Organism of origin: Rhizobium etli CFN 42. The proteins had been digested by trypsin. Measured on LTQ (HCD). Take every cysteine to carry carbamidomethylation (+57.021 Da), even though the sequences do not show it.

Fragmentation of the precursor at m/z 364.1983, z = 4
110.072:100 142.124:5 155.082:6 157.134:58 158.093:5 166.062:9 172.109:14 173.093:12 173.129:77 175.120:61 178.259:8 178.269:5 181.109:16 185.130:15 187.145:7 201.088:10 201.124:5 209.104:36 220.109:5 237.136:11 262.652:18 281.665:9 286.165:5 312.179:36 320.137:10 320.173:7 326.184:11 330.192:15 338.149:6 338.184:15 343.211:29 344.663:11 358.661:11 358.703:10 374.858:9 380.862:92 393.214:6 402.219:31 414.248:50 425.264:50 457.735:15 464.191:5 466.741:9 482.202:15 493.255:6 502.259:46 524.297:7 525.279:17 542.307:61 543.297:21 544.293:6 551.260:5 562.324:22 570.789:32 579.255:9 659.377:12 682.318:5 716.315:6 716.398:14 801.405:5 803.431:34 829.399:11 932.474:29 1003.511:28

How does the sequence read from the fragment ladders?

Precursor at m/z 364.1983 and 4+, hence neutral mass 1452.764 Da.

y ions in order from the C-terminus, measured from water plus a proton (19.018):
y1 175.120: +156.102 = R
y2 312.179: +137.059 = H
y3 425.264: +113.085 = L/I
y4 562.324: +137.060 = H
y5 659.377: +97.053 = P
y6 716.398: +57.021 = G
y7 803.431: +87.033 = S
y8 932.474: +129.043 = E
y9 1003.511: +71.037 = A
Difference between MH+ and the last y ion: 450.26 = an open gap

That gives [450.26 Da]AESGPHLHR; these steps do not settle the rest. Read L as L or I.

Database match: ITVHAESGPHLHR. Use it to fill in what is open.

Gap 450.26 -> ITVH (450.259)
The peptide's calculated mass is 1452.759 Da.

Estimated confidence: 99%
Peak annotations: 110.072 immonium H | 155.082 int. GP | 158.093 y1-NH3 | 173.093 int. AE-CO | 173.129 int. TV-CO | 175.120 y1 | 181.109 int. HA-CO | 187.145 a2 | 201.088 int. AE | 201.124 int. TV | 209.104 int. HA | 237.136 int. VH | 281.665 y4++ | 312.179 y2 | 320.137 int. HAE-H2O | 320.173 int. TVH-H2O | 330.192 y5++ | 338.149 int. HAE | 338.184 int. TVH | 358.703 y6++ | 380.862 y10+++ | 393.214 y7-H2O++ | 402.219 y7++ | 425.264 y3 | 457.735 y8-H2O++ | 466.741 y8++ | 493.255 y9-H2O++ | 502.259 y9++ | 562.324 y4 | 570.789 y10++ | 659.377 y5 | 716.398 y6 | 803.431 y7 | 932.474 y8 | 1003.511 y9